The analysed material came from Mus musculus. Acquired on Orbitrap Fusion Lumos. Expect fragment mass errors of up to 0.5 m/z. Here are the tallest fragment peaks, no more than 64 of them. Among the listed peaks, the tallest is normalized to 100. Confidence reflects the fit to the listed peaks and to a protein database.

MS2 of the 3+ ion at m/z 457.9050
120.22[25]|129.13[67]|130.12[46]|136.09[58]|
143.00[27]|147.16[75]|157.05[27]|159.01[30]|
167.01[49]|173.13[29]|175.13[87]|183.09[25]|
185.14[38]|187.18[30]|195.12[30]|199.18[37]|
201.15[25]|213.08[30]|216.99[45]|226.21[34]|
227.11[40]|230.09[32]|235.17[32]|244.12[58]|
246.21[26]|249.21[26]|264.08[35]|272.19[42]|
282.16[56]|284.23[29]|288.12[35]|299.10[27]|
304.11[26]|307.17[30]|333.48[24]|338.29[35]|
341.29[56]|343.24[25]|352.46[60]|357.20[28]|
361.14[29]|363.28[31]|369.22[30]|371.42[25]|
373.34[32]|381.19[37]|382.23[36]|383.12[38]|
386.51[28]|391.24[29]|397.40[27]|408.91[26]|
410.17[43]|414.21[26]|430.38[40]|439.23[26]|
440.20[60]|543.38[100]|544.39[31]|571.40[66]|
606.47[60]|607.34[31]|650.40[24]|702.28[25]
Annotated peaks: 147.16 y1, 244.12 y2, 341.29 y3, 357.20 b3, 571.40 b5, 383.12 b7++, 408.91 y8-H3PO4++, 650.40 b6-H2O, 129.13 a1 or y1-H2O
ID: REATLPPVS(ph)PPK, confident
Modifications: phosphorylation on S9
Calculated monoisotopic mass: 1370.6959 Da
Mass error: -2.0 ppm
Share of listed intensity explained: 18%
Species: Mus musculus
Measured neutral mass: 1370.693 Da
Residues whose order the peaks leave open: R1-A3, T4-L5, V8-S9